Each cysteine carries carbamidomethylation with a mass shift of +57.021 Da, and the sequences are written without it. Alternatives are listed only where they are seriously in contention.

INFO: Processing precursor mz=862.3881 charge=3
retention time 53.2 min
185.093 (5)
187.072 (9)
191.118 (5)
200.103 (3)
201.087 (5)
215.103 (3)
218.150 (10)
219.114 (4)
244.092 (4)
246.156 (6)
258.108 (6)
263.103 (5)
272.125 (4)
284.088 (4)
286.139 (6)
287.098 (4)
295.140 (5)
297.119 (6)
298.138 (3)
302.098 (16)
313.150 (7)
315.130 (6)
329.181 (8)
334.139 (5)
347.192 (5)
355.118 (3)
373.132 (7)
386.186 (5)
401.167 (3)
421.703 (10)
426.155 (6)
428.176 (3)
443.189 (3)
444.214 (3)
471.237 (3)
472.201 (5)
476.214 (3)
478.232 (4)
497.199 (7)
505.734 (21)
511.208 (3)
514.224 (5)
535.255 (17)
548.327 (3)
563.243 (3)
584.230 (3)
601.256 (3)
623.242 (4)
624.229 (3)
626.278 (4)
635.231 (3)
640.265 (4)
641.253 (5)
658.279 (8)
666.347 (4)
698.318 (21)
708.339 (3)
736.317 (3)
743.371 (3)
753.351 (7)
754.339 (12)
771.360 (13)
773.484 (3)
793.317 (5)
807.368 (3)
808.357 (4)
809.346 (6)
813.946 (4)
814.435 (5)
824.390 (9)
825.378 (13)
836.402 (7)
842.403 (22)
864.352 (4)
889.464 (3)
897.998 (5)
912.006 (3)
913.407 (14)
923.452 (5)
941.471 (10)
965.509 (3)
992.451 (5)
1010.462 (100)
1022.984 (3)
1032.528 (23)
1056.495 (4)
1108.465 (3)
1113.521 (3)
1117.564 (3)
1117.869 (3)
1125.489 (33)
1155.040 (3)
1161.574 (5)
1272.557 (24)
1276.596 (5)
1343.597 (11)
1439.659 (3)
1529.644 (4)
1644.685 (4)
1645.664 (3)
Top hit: QANEASGLAVDGEAFDPSQYGMEAK
Match confidence: 0.99
PTMs: none | Elemental formula: C109H165N29O42S | Mass error: +1.4 ppm | Backbone bonds with an ion: 20 of 24 | Protein: Small ribosomal subunit protein bS1 (rpsA, Q0RPU6) | Species: Frankia alni | Residues whose order the peaks leave open: Q1-A2, N3-E4, S18-Q19, A24-K25
Assigned peaks:
  185.093 int. PS
  187.072 int. GE
  191.118 int. AF-CO
  200.103 b2+
  201.087 int. EA
  215.103 int. VD
  218.150 y2+
  219.114 int. AF
  244.092 int. NE
  258.108 int. GEA
  263.103 int. FD
  272.125 int. VDG
  284.088 int. DGE-H2O
  286.139 int. AVD
  295.140 int. PSQ-H2O
  297.119 b3-NH3+
  302.098 int. DGE
  313.150 int. PSQ
  315.130 int. ANE
  329.181 y3-H2O+
  334.139 int. AFD
  347.192 y3+
  401.167 int. VDGE
  428.176 int. DPSQ
  443.189 b4+
  476.214 int. PSQY
  478.232 y4+
  497.199 b5-NH3+
  505.734 y9++
  514.224 b5+
  535.255 y5+
  563.243 y10++
  584.230 b6-NH3+
  601.256 b6+
  640.265 b7-H2O+
  641.253 b7-NH3+
  658.279 b7+
  698.318 y6+
  743.371 a8+
  753.351 b8-H2O+
  754.339 b8-NH3+
  771.360 b8+
  809.346 y7-NH3+
  824.390 b9-H2O+
  825.378 b9-NH3+
  842.403 b9+
  913.407 y8+
  923.452 b10-H2O+
  941.471 b10+
  992.451 y9-H2O+
  1010.462 y9+
  1056.495 b11+
  1108.465 y10-NH3+
  1113.521 b12+
  1125.489 y10+
  1272.557 y11+
  1343.597 y12+
  1529.644 y14+
  1644.685 y15+
Further peaks fit a co-eluting peptide: NGDYDEPVGAAFWER (2+), giving b3+ 287.098, y7+ 836.402, y9+ 1032.528, y10+ 1161.574, y11+ 1276.596, y12+ 1439.659

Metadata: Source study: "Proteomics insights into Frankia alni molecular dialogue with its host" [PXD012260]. Sample origin: Frankia alni ACN14a. Sample conditions: strain: ACN14a. Peptides were generated by digestion with trypsin. Instrument = Q Exactive.